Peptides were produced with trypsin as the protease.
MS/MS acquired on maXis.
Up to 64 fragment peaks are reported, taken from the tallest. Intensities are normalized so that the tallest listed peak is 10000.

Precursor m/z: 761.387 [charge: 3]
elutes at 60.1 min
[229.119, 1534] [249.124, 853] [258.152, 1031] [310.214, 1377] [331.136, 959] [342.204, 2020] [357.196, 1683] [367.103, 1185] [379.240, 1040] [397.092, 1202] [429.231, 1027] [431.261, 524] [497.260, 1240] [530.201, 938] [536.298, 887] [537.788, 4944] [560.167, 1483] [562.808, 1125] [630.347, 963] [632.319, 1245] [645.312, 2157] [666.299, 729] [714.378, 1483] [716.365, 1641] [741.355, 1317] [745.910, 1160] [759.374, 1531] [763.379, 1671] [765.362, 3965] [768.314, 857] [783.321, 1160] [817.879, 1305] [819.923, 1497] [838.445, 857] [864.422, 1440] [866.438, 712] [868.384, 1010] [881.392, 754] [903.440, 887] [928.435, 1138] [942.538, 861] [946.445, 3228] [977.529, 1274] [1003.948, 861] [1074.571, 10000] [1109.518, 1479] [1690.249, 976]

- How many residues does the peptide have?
  The peptide is 21 residues long.

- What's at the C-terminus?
  Lysine (K)

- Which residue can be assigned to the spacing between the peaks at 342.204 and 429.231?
  The two peaks differ by 87.027; this matches serine (S), residue mass 87.032.

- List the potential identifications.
  DLLSDTPGFYVPLVVDETSSK
Probability correct: 99%
Also possible: nothing close

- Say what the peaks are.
  229.119 b2, 310.214 int VPL, 342.204 b3, 429.231 b4, 537.788 y10²⁺, 645.312 b6, 666.299 y6, 765.362 y7, 864.422 y8, 928.435 b9-H2O, 946.445 b9, 977.529 y9, 1074.571 y10, 1109.518 b10

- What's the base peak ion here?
  For m/z 1074.571, the assignment is y10: the last 10 residues (PLVVDETSSK), charge 1+.

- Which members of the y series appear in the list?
  y6, y7, y8, y9 and y10.

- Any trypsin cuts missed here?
  There are none.